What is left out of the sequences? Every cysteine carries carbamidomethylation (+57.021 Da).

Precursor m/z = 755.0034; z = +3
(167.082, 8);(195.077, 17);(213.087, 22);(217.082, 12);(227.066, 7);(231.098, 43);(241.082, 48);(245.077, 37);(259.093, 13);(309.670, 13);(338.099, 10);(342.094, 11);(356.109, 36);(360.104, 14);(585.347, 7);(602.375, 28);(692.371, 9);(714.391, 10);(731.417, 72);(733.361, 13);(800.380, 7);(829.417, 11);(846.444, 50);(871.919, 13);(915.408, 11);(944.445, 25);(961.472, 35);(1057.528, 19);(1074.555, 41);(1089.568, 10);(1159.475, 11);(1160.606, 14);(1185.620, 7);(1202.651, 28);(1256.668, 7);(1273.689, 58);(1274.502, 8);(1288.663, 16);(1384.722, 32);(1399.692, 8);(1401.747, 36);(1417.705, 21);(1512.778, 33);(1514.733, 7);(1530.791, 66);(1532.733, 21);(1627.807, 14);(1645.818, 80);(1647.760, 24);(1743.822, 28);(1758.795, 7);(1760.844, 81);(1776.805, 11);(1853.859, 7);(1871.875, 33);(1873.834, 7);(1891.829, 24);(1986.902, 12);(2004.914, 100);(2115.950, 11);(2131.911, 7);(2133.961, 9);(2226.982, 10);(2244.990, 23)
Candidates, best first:
- EEDEDDEQAKLDDEGRTRL | 99%
Formula: C89H143N27O42; Matched intensity: 78%; Backbone bonds with an ion: 14 of 18
Assignments: 217.082 is internal ED-CO, 227.066 is internal ED-H2O, 231.098 is a_2, 241.082 is b_2-H2O, 245.077 is internal ED, 259.093 is b_2, 342.094 is internal DED-H2O, 356.109 is b_3-H2O, 360.104 is internal DED, 585.347 is y_5-NH3, 602.375 is y_5, 692.371 is y_12-H2O 2+, 714.391 is y_6-NH3, 731.417 is y_6, 829.417 is y_7-NH3, 846.444 is y_7, 871.919 is y_15-H2O 2+, 944.445 is y_8-NH3, 961.472 is y_8, 1057.528 is y_9-NH3, 1074.555 is y_9, 1185.620 is y_10-NH3, 1202.651 is y_10, 1256.668 is y_11-NH3, 1273.689 is y_11, 1384.722 is y_12-NH3, 1401.747 is y_12, 1512.778 is y_13-H2O, 1530.791 is y_13, 1627.807 is y_14-H2O, 1645.818 is y_14, 1743.822 is y_15-NH3, 1760.844 is y_15, 1871.875 is y_16-H2O, 1986.902 is y_17-H2O, 2004.914 is y_17, 2115.950 is y_18-H2O, 2131.911 is b_18, 2133.961 is y_18

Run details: The analysed material came from Caenorhabditis elegans. The protease used was chymotrypsin.